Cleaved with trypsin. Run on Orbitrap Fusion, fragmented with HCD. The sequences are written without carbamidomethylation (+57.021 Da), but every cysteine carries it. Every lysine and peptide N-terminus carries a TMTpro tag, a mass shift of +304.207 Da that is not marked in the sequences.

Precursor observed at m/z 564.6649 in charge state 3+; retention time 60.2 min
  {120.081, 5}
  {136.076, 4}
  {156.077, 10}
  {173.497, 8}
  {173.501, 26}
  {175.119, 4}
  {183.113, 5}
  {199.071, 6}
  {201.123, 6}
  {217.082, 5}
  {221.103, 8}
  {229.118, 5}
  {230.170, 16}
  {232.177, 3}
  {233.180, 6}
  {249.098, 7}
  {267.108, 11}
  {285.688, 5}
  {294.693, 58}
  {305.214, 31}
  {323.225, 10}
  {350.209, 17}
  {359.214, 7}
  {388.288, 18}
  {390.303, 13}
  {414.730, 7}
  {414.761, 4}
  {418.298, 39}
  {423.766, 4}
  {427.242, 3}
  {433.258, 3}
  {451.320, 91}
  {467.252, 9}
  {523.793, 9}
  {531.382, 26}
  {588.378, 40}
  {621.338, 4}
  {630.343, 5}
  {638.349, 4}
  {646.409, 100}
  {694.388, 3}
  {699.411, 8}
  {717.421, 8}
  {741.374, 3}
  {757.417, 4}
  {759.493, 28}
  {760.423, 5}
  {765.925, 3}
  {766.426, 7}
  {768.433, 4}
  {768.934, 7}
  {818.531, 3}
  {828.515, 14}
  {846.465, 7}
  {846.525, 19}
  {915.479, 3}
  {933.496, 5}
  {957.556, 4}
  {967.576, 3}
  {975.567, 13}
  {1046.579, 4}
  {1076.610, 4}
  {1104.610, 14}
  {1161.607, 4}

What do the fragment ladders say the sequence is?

The 3+ precursor ion, m/z 564.6649, has neutral mass 1690.973 Da.

y fragments, read from the C-terminus, starting with one water and one proton (19.018):
y1 451.320: +432.302 = K(+304.21)
y2 588.378: +137.058 = H
y3 717.421: +129.043 = E
y4 846.465: +129.044 = E
y5 933.496: +87.031 = S
y6 1046.579: +113.083 = L/I
y7 1161.607: +115.028 = D
From: last y ion; to: whole peptide (MH+); difference: 530.37 = maybe L/I + L/I, after taking off the terminal +304.21

b ions read from the N-terminal end; the starting point is a proton (1.007):
b1 418.298: +417.291 = L/I with the terminal +304.21
b2 531.382: +113.084 = L/I
b3 646.409: +115.027 = D
b4 759.493: +113.084 = L/I
b5 846.525: +87.032 = S
b6 975.567: +129.042 = E
b7 1104.610: +129.043 = E
Last b ion to MH+ minus water: 569.36 = possibly H + K(+304.21)

The peptide comes out as LLDLSEEHK, calculated mass 1690.975 Da. Caveat: nothing in these steps tells L from I.

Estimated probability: 99%
Fragment matches:
451.320  y1
588.378  y2
294.693  y2++
717.421  y3
359.214  y3++
846.465  y4
933.496  y5
467.252  y5++
1046.579  y6
523.793  y6++
1161.607  y7
418.298  b1
531.382  b2
646.409  b3
759.493  b4
846.525  b5
975.567  b6
1104.610  b7
621.338  b8++
699.411  y3-H2O
350.209  y3-H2O++
414.730  y4-H2O++
915.479  y5-H2O
828.515  b5-H2O
957.556  b6-H2O
390.303  a1
818.531  a5
1076.610  a7
183.113  internal-LS-H2O
199.071  internal-SE-H2O
201.123  internal-LS
217.082  internal-SE
229.118  internal-LD
249.098  internal-EH-H2O
267.108  internal-EH
305.214  whole tag